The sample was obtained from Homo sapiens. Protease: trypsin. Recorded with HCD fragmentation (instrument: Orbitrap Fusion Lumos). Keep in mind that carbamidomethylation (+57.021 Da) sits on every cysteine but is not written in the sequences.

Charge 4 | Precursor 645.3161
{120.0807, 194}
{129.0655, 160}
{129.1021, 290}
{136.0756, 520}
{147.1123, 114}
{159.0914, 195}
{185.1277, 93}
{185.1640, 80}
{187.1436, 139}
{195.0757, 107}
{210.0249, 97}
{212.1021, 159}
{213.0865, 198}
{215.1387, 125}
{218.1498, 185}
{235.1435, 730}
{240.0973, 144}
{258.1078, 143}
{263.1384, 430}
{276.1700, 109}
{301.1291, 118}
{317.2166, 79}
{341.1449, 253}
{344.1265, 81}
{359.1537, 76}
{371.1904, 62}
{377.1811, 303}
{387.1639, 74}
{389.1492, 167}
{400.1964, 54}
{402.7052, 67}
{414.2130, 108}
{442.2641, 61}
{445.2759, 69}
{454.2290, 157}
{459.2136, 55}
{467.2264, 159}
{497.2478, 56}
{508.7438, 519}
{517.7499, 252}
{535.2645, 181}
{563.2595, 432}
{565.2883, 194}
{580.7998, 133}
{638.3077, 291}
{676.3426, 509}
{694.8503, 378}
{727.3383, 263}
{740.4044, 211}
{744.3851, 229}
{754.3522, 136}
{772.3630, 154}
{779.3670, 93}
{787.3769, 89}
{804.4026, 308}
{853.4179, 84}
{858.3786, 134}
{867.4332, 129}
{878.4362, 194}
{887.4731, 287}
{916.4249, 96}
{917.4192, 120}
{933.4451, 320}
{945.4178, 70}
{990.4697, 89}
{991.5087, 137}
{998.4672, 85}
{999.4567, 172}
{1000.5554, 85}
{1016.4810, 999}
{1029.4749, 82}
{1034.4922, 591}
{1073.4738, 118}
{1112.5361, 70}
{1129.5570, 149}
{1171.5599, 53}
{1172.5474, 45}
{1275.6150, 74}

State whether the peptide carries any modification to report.
No, nothing to report.

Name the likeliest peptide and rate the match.
EQFKPDMSQVLDCIFSHAQVAK
Reliability: very strong, 99%
Other contenders: -

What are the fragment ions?
y1 +K 147.11
y2 +A 218.15
y3 +V 317.22
y4 +Q 445.28
y7 +SHA 740.40
y8 +F 887.47
y9 +I 1000.56
y10^2+ +C 580.80
y11 +D 1275.62
y11^2+ 638.31
y12^2+ +L 694.85
y13^2+ +V 744.39
b2 +EQ 258.11
y1-H2O 129.10
b2-H2O 240.10
b3-H2O 387.16
b6-H2O 727.34
b7-H2O 858.38
b8-H2O 945.42
b9-H2O 1073.47
b10-H2O 1172.55
a3 377.18
int. PDM 344.13
int. LDC 389.15
imm F 120.08

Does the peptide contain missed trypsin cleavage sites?
None.